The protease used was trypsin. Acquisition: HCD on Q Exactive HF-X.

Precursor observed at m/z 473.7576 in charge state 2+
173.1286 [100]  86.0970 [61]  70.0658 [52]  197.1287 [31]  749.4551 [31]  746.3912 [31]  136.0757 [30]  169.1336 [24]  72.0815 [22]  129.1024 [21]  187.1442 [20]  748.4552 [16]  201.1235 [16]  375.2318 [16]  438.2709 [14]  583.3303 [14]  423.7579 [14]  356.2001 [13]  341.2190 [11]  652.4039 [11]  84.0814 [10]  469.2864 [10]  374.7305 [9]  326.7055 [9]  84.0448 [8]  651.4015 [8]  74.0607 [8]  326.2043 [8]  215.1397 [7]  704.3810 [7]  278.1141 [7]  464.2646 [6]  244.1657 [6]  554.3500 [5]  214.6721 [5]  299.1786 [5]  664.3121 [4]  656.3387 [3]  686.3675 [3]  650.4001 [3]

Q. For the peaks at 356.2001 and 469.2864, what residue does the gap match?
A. The gap amounts to 113.0863; the matching residue is leucine or isoleucine (L/I) at residue mass 113.0841.

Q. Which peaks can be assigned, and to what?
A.
y3 +GSK(+8) 299.1786
y4 +G 356.2001
y5 +L 469.2864
y6 +N 583.3303
y7 +Y 746.3912
b2 +SL 201.1235
a2 173.1286
internal YN 278.1141
imm(L/I) 86.0970
imm(Y) 136.0757

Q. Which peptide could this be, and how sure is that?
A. SLYNLGGSK(+8), probability 0.99

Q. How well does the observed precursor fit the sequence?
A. m/z calculated: 473.7578. Resulting error: -0.5 ppm.

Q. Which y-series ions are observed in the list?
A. y3, y4, y5, y6 and y7.

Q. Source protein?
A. Keratin, type II cytoskeletal 5 (KRT5, P13647, Homo sapiens), residues 64 to 72.